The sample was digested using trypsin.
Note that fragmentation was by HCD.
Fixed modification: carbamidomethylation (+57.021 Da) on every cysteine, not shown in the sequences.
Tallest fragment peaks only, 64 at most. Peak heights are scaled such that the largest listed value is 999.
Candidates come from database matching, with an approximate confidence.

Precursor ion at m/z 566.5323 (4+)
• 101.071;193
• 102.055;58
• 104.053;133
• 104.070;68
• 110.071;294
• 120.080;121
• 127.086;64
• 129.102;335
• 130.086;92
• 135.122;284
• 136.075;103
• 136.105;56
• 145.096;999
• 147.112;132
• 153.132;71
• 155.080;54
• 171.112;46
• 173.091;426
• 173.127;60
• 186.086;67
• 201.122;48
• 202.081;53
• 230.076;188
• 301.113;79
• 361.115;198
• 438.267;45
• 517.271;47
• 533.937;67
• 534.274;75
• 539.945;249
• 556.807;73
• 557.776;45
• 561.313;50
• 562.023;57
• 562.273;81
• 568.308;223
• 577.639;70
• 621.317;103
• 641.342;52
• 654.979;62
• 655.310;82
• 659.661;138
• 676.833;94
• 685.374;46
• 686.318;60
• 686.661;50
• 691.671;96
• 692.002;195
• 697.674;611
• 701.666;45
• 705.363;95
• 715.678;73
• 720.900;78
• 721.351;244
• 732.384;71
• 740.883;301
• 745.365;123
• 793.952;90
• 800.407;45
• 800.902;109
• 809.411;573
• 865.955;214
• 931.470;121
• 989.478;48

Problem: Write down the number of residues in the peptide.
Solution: 19 residues long.

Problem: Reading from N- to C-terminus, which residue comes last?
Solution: That is lysine (K).

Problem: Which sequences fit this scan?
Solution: TANDMIHAENMRLGRDKYK
Assignment confidence: 99%
Close rivals: none in contention

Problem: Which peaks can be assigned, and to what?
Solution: 102.055 E immonium, 104.053 M immonium, 110.071 H immonium, 129.102 y1-H2O, 130.086 y1-NH3, 136.075 Y immonium, 145.096 a2, 147.112 y1, 155.080 b2-H2O, 171.112 int. LG, 173.091 b2, 186.086 int. AN, 202.081 int. ND-CO, 230.076 int. ND, 301.113 int. AND, 361.115 int. NDM, 438.267 y3, 539.945 y13+++, 562.023 parent-H2O++++, 562.273 parent-NH3++++, 577.639 y14+++, 621.317 y15+++, 659.661 y16+++, 697.674 y17+++, 705.363 y11++, 721.351 y18+++, 740.883 y12++, 800.407 y13-H2O++, 800.902 y13-NH3++, 809.411 y13++, 865.955 y14++, 931.470 y15++